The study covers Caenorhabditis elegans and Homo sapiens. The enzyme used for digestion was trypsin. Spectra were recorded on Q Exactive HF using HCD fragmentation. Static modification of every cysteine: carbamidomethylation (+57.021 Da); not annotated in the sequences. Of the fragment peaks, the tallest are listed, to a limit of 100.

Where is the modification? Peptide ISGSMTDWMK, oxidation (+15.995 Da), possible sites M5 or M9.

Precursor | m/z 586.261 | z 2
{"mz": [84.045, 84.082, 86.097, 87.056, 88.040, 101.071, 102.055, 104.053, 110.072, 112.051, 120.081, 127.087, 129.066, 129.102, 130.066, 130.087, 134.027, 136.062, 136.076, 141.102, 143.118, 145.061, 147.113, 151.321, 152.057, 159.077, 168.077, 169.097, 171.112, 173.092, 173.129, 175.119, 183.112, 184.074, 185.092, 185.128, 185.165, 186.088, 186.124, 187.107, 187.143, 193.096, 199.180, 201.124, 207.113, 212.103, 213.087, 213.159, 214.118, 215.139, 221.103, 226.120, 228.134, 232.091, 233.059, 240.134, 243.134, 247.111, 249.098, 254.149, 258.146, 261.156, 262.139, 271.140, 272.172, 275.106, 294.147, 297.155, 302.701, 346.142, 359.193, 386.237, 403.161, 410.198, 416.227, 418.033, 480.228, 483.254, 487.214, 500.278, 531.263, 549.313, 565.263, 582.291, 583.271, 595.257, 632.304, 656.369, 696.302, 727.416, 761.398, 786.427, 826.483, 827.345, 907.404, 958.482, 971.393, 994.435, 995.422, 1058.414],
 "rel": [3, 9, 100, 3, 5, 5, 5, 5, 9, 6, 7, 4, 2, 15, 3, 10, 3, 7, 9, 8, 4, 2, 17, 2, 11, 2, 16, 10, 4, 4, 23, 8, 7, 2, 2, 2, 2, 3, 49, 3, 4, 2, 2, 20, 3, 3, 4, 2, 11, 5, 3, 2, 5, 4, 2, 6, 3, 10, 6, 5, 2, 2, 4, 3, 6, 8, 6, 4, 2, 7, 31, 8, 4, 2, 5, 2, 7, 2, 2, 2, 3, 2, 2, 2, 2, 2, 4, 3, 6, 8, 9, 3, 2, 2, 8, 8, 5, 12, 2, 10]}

So it is M9: ISGSMTDWM[Oxidation]K. Take y2 at 294.147, y3 at 480.228 and y5 at 696.302: this evidence fits M9 and not M5.

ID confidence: 99%
Peak labels: 84.082 (imm(K-NH3)); 86.097 (imm(L/I)); 88.040 (imm(D)); 104.053 (imm(M)); 129.102 (y1-H2O); 130.087 (y1-NH3); 147.113 (y1); 173.129 (a2); 183.112 (b2-H2O); 201.124 (b2); 232.091 (int. SGS); 240.134 (b3-H2O); 258.146 (b3); 294.147 (y2); 403.161 (int. TDW); 416.227 (y3-CH4SO); 480.228 (y3); 595.257 (y4); 632.304 (y5-CH4SO); 696.302 (y5); 827.345 (y6); 907.404 (y8-CH4SO); 971.393 (y8); 994.435 (y9-CH4SO); 1058.414 (y9)